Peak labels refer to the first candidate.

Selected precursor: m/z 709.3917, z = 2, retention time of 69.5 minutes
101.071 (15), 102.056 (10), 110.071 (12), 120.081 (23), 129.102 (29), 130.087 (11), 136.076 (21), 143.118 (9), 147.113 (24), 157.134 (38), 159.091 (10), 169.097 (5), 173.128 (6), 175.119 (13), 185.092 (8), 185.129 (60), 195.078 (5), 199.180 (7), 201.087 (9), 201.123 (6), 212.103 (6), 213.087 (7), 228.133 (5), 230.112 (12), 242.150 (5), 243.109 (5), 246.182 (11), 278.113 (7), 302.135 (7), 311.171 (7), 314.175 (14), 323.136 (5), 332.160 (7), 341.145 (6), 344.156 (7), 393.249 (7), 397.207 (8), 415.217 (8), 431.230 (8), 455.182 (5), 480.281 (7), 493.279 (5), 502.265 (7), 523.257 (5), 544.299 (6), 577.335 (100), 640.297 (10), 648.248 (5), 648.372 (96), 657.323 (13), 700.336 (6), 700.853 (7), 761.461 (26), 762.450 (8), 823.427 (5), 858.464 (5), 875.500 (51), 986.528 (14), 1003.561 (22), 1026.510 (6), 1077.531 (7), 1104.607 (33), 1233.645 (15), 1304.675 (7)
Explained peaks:
147.113 y1
246.182 y2
393.249 y3
480.281 y4
577.335 y5
648.372 y6
761.461 y7
875.500 y8
1003.561 y9
1104.607 y10
1233.645 y11
1304.675 y12
185.129 b2
314.175 b3
415.217 b4
657.323 b6
129.102 y1-H2O
130.087 y1-NH3
858.464 y8-NH3
986.528 y9-NH3
493.279 y9-H2O++
544.299 y10-NH3++
397.207 b4-H2O
640.297 b6-NH3
823.427 b8-H2O
157.134 a2
169.097 internal-AP
185.092 internal-PS
201.087 internal-AE
212.103 internal-TQ-H2O
228.133 internal-NI
230.112 internal-TQ
243.109 internal-QN
302.135 internal-AET
332.160 internal-PSF
344.156 internal-TQN
431.230 internal-PSFV
101.071 imm Q
102.056 imm E
120.081 imm F
Match: LAETQNIAPSFVK
Assignment confidence: near certain
Mods: none | Molecular formula: C64H104N16O20 | Monoisotopic mass: 1416.7613 Da | Matched intensity: 81% | Precursor neutral mass: 1416.769 Da | Order not fixed by the main ion series: none

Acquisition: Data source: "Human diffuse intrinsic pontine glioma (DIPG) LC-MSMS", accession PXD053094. Taxon: Homo sapiens. Conditions of this sample: material: anti-Flag immunoprecipitate from whole-cell lysate; extract: Flag affinity pull-down, SDS-PAGE gel bands. The enzyme used for digestion was trypsin. Instrument and fragmentation method: Q Exactive HF, HCD.